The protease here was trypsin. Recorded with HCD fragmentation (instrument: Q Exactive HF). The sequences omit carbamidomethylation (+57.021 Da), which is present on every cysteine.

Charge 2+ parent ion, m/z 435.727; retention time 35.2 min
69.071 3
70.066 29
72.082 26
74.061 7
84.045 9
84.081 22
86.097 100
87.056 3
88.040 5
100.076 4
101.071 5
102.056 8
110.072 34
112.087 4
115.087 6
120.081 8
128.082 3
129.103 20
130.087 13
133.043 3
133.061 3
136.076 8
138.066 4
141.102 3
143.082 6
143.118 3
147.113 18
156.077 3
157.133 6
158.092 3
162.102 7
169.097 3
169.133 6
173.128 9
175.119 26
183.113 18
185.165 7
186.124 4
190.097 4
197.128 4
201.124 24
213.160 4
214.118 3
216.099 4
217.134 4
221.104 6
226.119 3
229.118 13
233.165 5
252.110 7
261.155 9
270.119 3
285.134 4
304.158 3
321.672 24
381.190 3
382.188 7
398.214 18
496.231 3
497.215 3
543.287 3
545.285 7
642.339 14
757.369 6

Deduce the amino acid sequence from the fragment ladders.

From precursor m/z 435.727 and charge 2+, the neutral mass comes to 869.439 Da.

y series from the C-terminal end, starting value H2O + H+ (19.018):
y1 147.113: +128.095 = K
y2 261.155: +114.042 = N
y3 398.214: +137.059 = H
y4 545.285: +147.071 = F
y5 642.339: +97.054 = P
y6 757.369: +115.030 = D
Difference between MH+ and the last y ion: 113.08 = L/I

The peptide in the match is IDPFHNK, at 869.440 Da by calculation. Note that the steps do not separate L from I.

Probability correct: 0.99
Assigned peaks:
70.066  immonium P
84.081  immonium K-NH3
86.097  immonium L/I
87.056  immonium N
88.040  immonium D
110.072  immonium H
120.081  immonium F
129.103  y(1)-H2O
130.087  y(1)-NH3
147.113  y(1)
201.124  a(2)
229.118  b(2)
252.110  int(HN)
261.155  y(2)
285.134  int(FH)
321.672  y(5)++
381.190  y(3)-NH3
382.188  int(PFH)
398.214  y(3)
496.231  int(PFHN)
497.215  int(DPFH)
545.285  y(4)
642.339  y(5)
757.369  y(6)